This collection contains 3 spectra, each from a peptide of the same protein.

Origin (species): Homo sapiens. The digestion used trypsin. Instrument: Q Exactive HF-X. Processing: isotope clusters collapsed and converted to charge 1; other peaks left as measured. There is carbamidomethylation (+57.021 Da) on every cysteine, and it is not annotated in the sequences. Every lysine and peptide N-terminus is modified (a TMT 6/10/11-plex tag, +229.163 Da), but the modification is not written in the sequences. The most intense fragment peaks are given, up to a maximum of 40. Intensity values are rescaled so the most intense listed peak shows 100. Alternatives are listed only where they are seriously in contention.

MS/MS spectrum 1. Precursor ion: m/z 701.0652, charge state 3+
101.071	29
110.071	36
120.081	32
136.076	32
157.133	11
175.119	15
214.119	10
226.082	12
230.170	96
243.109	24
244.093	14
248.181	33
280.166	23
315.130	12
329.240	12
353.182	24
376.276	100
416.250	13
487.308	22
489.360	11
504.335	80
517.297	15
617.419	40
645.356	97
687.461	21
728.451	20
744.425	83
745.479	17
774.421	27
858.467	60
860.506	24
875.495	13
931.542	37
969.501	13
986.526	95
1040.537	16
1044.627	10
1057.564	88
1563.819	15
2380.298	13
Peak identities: y1 (376.276), y2 (504.335), y3 (617.419), y4 (745.479), y5 (860.506), y6 (931.542), y7 (1044.627), b1 (416.250), b2 (517.297), b3 (645.356), b4 (744.425), b5 (858.467), b6 (986.526), b7 (1057.564), y2-NH3 (487.308), y4-NH3 (728.451), b6-NH3 (969.501), b7-NH3 (1040.537), internal VN (214.119), internal NQ (243.109), internal DQ (244.093), internal ADQ (315.130), imm Q (101.071), tag ion (230.170)
ID: WTQVNQAIADQLQK, confident

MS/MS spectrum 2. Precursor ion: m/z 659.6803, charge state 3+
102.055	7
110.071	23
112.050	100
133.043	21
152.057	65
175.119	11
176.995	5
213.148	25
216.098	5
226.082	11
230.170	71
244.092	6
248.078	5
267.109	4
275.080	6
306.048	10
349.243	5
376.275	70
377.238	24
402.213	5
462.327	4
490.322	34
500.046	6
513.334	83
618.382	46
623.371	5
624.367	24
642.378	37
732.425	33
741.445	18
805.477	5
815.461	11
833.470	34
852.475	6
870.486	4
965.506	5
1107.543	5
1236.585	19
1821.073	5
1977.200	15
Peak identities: y1 (376.275), y2 (513.334), y3 (642.378), y4 (741.445), y5 (870.486), b1 (377.238), b2 (490.322), b3 (618.382), b4 (732.425), b5 (833.470), b7 (1107.543), b8 (1236.585), y3-H2O (624.367), y5-H2O (852.475), b5-H2O (815.461), a1 (349.243), a2 (462.327), a5 (805.477), internal NT (216.098), internal NE-H2O (226.082), internal NE (244.092), internal EH (267.109), internal CN (275.080), imm E (102.055), imm H (110.071), imm C(cam) (133.043), tag ion (230.170)
ID: FIQNTCNEVEHK, confident

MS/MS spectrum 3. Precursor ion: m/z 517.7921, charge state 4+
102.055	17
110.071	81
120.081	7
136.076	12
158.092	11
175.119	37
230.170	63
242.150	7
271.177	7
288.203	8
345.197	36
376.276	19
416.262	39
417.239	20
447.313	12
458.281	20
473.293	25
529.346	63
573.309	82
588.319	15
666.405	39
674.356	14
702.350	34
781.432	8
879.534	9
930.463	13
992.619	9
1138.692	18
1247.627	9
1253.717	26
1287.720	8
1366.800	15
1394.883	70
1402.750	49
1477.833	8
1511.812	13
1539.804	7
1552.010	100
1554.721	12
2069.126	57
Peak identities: y1 (175.119), y2 (288.203), y3 (416.262), y4 (529.346), y5 (666.405), y6 (781.432), y7 (1138.692), y8 (1253.717), y9 (1366.800), b1 (345.197), b2 (458.281), b3 (573.309), b4 (702.350), b6 (930.463), b7 (1287.720), b8 (1402.750), b9 (1539.804), y1-NH3 (158.092), y2-NH3 (271.177), y10-H2O (1477.833), a4 (674.356), a9 (1511.812), internal LQ (242.150), internal DK (473.293), internal DKD (588.319), imm E (102.055), imm H (110.071), tag ion (230.170)
ID: DLDELDKDHLQLR, confident

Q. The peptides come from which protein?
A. Nesprin-2 (SYNE2, Q8WXH0).